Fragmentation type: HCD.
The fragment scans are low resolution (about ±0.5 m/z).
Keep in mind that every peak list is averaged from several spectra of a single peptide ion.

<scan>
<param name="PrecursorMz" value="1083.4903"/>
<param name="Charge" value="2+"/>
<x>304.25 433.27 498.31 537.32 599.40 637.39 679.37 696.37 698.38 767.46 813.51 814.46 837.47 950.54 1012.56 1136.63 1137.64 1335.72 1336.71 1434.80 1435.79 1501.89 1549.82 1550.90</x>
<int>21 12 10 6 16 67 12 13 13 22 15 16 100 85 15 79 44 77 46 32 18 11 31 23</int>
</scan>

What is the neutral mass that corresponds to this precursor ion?
Subtract 1.00728 from the m/z and multiply the result by 2: 2164.966 Da.

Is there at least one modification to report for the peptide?
Modifications to report: none.

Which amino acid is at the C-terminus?
Arginine, written R.

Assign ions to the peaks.
304.25 -> y2 +ER | 433.27 -> y3 +E | 637.39 -> y5 +GF | 837.47 -> y7 +AE | 950.54 -> y8 +L | 1136.63 -> y9 +W | 1335.72 -> y11 +QA | 1434.80 -> y12 +V | 1549.82 -> y13 +D | 498.31 -> b5-18 | 599.40 -> b6-18 | 813.51 -> b8-18 | 814.46 -> b8-17 | 1012.56 -> b10-18 | 1137.64 -> y9 iso1 | 1336.71 -> y11 iso1 | 1435.79 -> y12 iso1 | 1550.90 -> y13 iso1

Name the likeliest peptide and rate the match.
EANSNTDVQAWLAEGFEER
Posterior probability: 99%

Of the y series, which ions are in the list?
y2, y3, y5, y7, y8, y9, y11, y12 and y13.